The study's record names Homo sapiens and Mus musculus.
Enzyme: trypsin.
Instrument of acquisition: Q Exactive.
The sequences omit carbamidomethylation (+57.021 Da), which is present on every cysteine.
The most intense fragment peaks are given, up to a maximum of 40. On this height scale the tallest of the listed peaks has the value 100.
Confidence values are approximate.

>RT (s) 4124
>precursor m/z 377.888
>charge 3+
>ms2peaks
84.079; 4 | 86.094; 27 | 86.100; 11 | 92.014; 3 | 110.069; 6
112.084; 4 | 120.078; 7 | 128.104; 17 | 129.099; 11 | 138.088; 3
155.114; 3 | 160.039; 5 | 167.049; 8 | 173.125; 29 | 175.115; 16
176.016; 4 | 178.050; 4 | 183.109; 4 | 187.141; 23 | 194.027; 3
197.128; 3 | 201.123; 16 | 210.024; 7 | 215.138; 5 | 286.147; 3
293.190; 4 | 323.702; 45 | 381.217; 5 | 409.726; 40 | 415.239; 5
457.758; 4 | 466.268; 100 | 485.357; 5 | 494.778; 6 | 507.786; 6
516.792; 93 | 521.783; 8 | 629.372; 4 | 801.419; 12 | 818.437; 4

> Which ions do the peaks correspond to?
323.702	y5(2+)
381.217	y6(2+) +D
818.437	y7 +G
409.726	y7(2+)
466.268	y8(2+) +L
516.792	y9(2+) +T
201.123	b2 +VT
415.239	y3-NH3
629.372	y5-NH3
457.758	y8-NH3(2+)
507.786	y9-H2O(2+)
183.109	b2-H2O
197.128	internal-TL-H2O
215.138	internal-TL
86.094	imm L/I

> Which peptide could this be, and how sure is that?
VTLGDTLTRR
How sure: 99%
Close rivals: none close

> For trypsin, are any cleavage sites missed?
n = 1; after R9.

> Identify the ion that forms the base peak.
The peak at m/z 466.268 belongs to y8(2+), i.e. the last 8 residues (LGDTLTRR), charge 2+.

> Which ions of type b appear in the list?
b2.